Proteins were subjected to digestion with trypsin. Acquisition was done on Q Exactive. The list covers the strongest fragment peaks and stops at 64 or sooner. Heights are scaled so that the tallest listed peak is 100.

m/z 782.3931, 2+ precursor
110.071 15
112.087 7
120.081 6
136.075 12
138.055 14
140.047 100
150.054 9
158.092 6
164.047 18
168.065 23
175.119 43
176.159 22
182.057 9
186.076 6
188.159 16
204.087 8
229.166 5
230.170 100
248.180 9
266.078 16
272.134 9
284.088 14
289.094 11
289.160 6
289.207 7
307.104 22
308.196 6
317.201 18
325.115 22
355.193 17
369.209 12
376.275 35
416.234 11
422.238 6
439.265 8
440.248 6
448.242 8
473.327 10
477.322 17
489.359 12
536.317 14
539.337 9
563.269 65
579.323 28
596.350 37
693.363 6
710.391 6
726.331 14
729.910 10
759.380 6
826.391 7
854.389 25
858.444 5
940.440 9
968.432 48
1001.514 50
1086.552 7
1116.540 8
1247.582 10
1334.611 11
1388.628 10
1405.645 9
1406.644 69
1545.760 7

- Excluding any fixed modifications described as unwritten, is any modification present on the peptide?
  Modified: yes (a TMT 6/10/11-plex tag on the N-terminus).

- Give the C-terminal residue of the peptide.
  Arginine [R].

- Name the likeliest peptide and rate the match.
    (tmt)-SMDYQNPPINR (prob. 99%)

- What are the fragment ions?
  175.119 y1; 289.160 y2; 596.350 y5; 710.391 y6; 1001.514 y8; 1116.540 y9; 1247.582 y10; 317.201 b1; 448.242 b2; 563.269 b3; 726.331 b4; 854.389 b5; 968.432 b6; 158.092 y1-NH3; 272.134 y2-NH3; 579.323 y5-NH3; 693.363 y6-NH3; 289.207 a1; 826.391 a5; 940.440 a6; 308.196 PPI internal; 422.238 NPPI internal; 112.087 Imm-R-NH3; 136.075 Imm-Y; 230.170 intact tag

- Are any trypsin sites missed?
  No.

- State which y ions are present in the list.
  y1, y2, y5, y6, y8, y9 and y10.

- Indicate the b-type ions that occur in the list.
  b1, b2, b3, b4, b5 and b6.